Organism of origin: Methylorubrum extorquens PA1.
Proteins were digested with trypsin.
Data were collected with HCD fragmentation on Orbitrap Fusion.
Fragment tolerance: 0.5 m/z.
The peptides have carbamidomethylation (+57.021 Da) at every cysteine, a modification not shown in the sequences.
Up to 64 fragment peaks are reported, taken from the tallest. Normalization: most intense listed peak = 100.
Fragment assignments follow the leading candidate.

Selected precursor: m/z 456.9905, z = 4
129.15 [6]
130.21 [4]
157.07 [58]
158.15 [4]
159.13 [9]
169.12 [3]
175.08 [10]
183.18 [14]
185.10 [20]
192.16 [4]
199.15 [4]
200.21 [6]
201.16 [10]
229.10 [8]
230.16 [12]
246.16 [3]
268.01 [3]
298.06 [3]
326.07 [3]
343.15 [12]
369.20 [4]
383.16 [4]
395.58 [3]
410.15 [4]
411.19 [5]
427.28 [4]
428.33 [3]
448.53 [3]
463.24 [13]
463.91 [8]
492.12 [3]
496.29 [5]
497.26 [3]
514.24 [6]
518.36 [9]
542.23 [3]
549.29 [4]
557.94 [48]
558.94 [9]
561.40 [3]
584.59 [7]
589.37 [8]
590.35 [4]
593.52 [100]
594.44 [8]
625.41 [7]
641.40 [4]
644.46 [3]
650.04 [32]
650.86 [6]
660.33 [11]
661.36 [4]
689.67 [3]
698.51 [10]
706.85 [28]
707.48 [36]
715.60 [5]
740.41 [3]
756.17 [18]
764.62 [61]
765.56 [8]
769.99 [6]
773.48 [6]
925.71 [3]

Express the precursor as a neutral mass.
The expression (m/z − 1.00728) × 4 evaluates to 1823.933 Da.

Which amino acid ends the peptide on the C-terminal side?
Arginine, i.e. R.

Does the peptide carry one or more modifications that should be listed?
Negative.

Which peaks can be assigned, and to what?
a2 or y1-H2O at 157.07 | y1 at 175.08 | b2 at 185.10 | y2-NH3 at 229.10 | y2 at 246.16 | y3 at 383.16 | y4 at 496.29 | y8++ at 514.24 | y9++ at 557.94 | y10++ at 593.52 | y5 at 625.41 | y11++ at 650.04 | y12++ at 706.85 | y6 at 740.41 | y13++ at 764.62

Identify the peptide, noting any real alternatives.
ALLDNLASMRDELHAR
Reliability: 99%

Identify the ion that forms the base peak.
The peak at m/z 593.52 is assigned to y10++, which represents the last 10 residues (ASMRDELHAR), charge 2+.